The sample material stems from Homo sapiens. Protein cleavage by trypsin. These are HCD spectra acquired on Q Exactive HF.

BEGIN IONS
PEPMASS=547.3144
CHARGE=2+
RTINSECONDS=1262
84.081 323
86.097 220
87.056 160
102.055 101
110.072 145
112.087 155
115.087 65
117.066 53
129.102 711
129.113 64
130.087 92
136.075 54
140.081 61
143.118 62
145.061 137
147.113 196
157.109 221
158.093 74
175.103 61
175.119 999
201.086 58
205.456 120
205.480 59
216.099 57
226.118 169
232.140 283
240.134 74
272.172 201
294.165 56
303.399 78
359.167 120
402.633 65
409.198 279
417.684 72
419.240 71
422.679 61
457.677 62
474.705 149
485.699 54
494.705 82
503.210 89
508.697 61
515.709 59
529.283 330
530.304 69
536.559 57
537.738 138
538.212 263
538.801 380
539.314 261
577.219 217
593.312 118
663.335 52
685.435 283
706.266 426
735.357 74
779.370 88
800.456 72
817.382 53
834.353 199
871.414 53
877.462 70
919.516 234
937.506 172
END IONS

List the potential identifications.
#1 RHDLAPTKR	0.95

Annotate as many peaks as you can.
84.081 = Imm-K-NH3 | 86.097 = Imm-L/I | 110.072 = Imm-H | 112.087 = Imm-R-NH3 | 129.113 = a1 | 157.109 = y1-H2O | 158.093 = y1-NH3 | 175.119 = y1 | 294.165 = b2 | 409.198 = b3 | 538.801 = prec-NH3++ | 593.312 = b5 | 685.435 = y6 | 800.456 = y7 | 919.516 = b8 | 937.506 = y8

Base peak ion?
Assignment for m/z 175.119: y1, i.e. the last residue (R), charge 1+.

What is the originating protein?
Leukocyte receptor cluster member 8 (LENG8, Q96PV6), residues 482 to 490.